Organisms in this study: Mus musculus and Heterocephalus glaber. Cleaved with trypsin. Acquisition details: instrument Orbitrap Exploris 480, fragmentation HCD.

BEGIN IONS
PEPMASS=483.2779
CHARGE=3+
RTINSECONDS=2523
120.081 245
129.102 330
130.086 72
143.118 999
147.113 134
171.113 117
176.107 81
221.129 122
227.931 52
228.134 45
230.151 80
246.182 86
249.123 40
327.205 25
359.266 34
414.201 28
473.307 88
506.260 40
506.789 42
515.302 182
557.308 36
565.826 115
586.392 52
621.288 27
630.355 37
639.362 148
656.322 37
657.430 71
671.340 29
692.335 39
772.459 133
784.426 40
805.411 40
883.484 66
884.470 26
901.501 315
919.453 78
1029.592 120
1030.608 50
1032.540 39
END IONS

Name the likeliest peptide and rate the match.
  GIFTKEDALNLVK	99%

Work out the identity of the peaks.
{"143.118": "a2", "129.102": "y1-H2O", "901.501": "y8", "120.081": "F immonium", "515.302": "y9++", "639.362": "y11++", "147.113": "y1", "772.459": "y7", "221.129": "int. FT-CO", "1029.592": "y9", "171.113": "b2", "565.826": "y10++", "473.307": "y4", "246.182": "y2", "230.151": "int. TK", "130.086": "y1-NH3", "657.430": "y6", "883.484": "y8-H2O", "586.392": "y5", "228.134": "int. LN", "506.789": "y9-NH3++", "506.260": "int. FTKE", "249.123": "int. FT", "630.355": "y11-H2O++", "557.308": "y10-NH3++", "359.266": "y3", "414.201": "int. DALN", "884.470": "y8-NH3", "327.205": "int. NLV"}

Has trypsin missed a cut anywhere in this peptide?
1 left uncut: after K5.

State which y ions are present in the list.
y1, y2, y3, y4, y5, y6, y7, y8, y9, y10 and y11.